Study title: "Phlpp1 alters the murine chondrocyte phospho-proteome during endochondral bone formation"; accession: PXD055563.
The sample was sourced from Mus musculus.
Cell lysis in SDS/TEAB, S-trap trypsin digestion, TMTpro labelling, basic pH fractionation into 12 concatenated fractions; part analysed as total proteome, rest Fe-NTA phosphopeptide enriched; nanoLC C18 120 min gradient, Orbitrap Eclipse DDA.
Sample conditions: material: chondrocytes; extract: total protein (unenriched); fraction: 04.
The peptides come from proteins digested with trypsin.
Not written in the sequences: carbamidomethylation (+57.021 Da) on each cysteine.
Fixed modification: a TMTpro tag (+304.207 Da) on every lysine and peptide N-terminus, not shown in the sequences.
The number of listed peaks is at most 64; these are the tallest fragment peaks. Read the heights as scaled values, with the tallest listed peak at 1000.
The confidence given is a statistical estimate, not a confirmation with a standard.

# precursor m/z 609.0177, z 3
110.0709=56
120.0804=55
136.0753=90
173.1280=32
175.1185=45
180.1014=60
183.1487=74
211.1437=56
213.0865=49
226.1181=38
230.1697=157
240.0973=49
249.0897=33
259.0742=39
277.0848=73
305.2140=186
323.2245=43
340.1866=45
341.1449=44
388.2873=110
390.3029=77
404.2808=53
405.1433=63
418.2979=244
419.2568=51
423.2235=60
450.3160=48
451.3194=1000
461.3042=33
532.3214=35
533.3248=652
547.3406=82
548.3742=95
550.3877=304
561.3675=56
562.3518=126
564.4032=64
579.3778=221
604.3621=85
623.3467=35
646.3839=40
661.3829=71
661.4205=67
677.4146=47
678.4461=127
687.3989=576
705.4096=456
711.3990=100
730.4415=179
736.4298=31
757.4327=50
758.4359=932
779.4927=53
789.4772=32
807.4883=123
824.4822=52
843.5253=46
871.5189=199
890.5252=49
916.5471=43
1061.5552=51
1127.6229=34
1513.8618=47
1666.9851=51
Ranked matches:
* LDPGAIM[+15.9949]EQVK 99%
PTMs: oxidation on M7 | Formula: C68[13C]14H139N15[15N]4O24S | Theoretical neutral mass: 1824.0312 Da | Precursor mass error: +0.0 ppm | Share of listed intensity explained: 63% | Protein: Mitochondrial import inner membrane translocase subunit Tim13 (Timm13, P62075)
Labelled peaks:
* 213.0865 = internal DP
* 226.1181 = internal PGA
* 249.0897 = internal M[+15.9949]E-CO
* 259.0742 = internal M[+15.9949]E-H2O
* 277.0848 = internal M[+15.9949]E
* 305.2140 = tag ion
* 341.1449 = internal DPGA
* 390.3029 = a(1)
* 405.1433 = internal M[+15.9949]EQ
* 418.2979 = b(1)
* 451.3194 = y(1)
* 533.3248 = b(2)
* 550.3877 = y(2)
* 661.4205 = y(3)-NH3
* 678.4461 = y(3)
* 687.3989 = b(4)
* 730.4415 = a(5)
* 758.4359 = b(5)
* 789.4772 = y(4)-H2O
* 807.4883 = y(4)
* 843.5253 = a(6)
* 871.5189 = b(6)
* 890.5252 = y(5)-CH4SO